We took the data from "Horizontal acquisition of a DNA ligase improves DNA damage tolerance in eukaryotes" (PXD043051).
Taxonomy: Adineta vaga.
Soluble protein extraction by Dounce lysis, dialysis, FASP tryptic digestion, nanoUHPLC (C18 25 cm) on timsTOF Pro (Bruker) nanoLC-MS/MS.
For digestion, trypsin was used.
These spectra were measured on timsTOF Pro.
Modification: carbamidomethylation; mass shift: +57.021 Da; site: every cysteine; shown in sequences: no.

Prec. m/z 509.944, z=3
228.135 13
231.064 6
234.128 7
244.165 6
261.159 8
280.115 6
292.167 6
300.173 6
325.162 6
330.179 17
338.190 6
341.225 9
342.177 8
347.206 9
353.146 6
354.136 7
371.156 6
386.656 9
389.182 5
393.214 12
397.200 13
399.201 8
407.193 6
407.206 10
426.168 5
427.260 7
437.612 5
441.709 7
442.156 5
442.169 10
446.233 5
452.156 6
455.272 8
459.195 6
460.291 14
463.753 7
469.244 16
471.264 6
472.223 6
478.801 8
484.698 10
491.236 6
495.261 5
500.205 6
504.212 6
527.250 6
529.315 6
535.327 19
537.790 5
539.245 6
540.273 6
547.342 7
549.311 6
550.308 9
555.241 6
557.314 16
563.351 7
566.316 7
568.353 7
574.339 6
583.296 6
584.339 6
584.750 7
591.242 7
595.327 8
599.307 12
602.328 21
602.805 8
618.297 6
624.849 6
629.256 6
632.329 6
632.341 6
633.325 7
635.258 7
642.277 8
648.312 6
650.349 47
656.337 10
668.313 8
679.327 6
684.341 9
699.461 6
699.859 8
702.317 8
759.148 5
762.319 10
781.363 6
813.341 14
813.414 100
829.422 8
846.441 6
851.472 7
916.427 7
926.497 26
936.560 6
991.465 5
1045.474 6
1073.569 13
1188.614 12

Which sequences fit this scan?
1) LNLNFLYDYKPK 99%

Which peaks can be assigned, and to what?
y2 (244.165), y4 (535.327), y5 (650.349), y6 (813.414), y6++ (407.206), y7 (926.497), y7++ (463.753), y8 (1073.569), b2 (228.135), b3 (341.225), b5 (602.328), y5-H2O (632.341), y5-NH3 (633.325), a5 (574.339), int NLN (342.177), int DYK (407.193), int LYDY (555.241)

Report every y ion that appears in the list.
y2, y4, y5, y6, y7 and y8.

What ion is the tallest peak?
The signal at m/z 813.414 is annotated y6: the last 6 residues (YDYKPK), charge 1+.

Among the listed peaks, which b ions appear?
b2, b3 and b5.